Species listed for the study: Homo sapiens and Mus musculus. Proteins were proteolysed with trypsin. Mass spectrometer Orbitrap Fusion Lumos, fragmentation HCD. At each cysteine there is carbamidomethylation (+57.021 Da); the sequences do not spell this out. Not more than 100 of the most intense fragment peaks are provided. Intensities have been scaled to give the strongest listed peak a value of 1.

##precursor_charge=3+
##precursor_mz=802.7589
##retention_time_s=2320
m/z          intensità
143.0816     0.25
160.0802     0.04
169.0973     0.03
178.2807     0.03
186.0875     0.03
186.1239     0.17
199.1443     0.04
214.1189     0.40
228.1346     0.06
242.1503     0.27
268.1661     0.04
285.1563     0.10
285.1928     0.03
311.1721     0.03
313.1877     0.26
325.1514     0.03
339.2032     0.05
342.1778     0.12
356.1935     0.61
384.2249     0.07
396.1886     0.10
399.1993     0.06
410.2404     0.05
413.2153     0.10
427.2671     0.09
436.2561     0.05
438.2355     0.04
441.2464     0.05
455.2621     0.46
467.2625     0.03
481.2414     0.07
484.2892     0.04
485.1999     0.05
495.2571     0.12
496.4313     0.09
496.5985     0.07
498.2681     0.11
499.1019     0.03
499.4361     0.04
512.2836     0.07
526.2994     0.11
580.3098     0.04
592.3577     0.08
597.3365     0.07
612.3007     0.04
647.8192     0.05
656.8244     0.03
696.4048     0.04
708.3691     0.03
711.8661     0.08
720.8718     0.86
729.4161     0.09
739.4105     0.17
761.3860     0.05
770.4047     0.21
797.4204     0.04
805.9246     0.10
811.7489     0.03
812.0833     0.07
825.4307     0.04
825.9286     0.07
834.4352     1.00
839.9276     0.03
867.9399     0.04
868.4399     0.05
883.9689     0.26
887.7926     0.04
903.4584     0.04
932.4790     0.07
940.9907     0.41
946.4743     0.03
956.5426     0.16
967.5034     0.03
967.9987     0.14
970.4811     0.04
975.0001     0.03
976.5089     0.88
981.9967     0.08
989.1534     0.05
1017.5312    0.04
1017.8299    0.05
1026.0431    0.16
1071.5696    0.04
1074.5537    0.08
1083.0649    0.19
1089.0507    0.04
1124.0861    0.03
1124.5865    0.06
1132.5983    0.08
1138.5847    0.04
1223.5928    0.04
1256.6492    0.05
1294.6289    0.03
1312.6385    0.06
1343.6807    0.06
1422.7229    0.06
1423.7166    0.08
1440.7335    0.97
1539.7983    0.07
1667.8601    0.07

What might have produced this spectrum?
(+43.01)-VVNVANVGAVPSGQDNIHRFAAK
Confidence in the match: probable

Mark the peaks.
143.08 b1, 186.09 internal-AN, 186.12 internal-VN-CO, 214.12 internal-VN, 228.13 internal-NI, 242.15 b2, 268.17 internal-AVP, 285.16 internal-NVA, 313.19 internal-VNV, 342.18 internal-ANVG, 356.19 b3, 384.22 internal-VNVA, 399.20 internal-NVAN, 427.27 a4, 436.26 y4, 438.24 b4-NH3, 455.26 b4, 485.20 internal-PSGQD, 526.30 b5, 592.36 y5, 711.87 y13-H2O++, 720.87 y13++, 729.42 y6, 739.41 b7, 770.40 y14++, 805.92 y15++, 825.43 y16-H2O++, 825.93 y16-NH3++, 834.44 y16++, 883.97 y17++, 932.48 y18-NH3++, 940.99 y18++, 956.54 y8, 967.50 y19-H2O++, 968.00 y19-NH3++, 976.51 y19++, 1017.53 y20-NH3++, 1026.04 y20++, 1071.57 y9, 1074.55 y21-NH3++, 1083.06 y21++, 1124.09 y22-NH3++, 1124.59 y22-NH3++ 13C, 1132.60 y22++, 1256.65 y11, 1343.68 y12, 1422.72 y13-H2O, 1423.72 y13-NH3, 1440.73 y13, 1539.80 y14, 1667.86 y16

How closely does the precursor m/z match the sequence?
Since the calculated m/z is 802.7594, the error works out to -0.6 ppm.

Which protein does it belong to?
AP-3 complex subunit beta-1 (AP3B1, O00203, Homo sapiens), residues 1026 to 1048.

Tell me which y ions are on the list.
y4, y5, y6, y8, y9, y11, y12, y13, y14, y15, y16, y17, y18, y19, y20, y21 and y22.

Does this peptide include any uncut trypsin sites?
1 left uncut: after R19.